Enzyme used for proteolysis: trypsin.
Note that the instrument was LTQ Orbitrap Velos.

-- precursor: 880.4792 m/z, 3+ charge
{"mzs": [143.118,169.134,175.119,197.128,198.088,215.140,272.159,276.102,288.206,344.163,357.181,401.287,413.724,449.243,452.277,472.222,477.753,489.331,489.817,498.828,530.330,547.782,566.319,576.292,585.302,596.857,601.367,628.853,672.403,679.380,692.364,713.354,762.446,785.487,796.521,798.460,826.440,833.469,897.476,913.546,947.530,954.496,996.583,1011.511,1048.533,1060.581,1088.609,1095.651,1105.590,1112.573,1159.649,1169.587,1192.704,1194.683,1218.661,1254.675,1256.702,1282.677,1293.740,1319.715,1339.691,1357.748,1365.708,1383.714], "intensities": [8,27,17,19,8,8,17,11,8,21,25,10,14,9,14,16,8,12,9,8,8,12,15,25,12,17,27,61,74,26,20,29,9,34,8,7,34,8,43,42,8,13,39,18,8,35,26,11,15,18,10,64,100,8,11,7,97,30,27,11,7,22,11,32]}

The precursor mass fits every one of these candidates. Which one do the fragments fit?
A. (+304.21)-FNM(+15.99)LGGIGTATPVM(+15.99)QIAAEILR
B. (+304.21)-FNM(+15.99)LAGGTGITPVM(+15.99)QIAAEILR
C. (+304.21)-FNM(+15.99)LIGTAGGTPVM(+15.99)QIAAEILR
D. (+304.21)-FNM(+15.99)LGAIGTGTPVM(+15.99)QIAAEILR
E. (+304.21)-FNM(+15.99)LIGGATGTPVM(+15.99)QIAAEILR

Option B.

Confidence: very high
Assigned peaks:
175.119 y1
288.206 y2
401.287 y3
530.330 y4
601.367 y5
672.403 y6
785.487 y7
913.546 y8
1060.581 y9
1159.649 y10
1256.702 y11
628.853 y11²⁺
1357.748 y12
679.380 y12²⁺
452.277 b1
566.319 b2
713.354 b3
826.440 b4
897.476 b5
954.496 b6
1011.511 b7
1112.573 b8
1169.587 b9
1282.677 b10
1383.714 b11
996.583 y9-CH4SO
1095.651 y10-CH4SO
1192.704 y11-CH4SO
596.857 y11-CH4SO²⁺
762.446 b4-CH4SO
947.530 b7-CH4SO
1105.590 b9-CH4SO
1365.708 b11-H2O
1254.675 a10
169.134 int(PV-CO)
197.128 int(PV)
215.140 int(IT)
272.159 int(TGI)
276.102 int(M(+15.99)Q)
344.163 int(PVM(+15.99))
472.222 int(PVM(+15.99)Q)
585.302 int(PVM(+15.99)QI)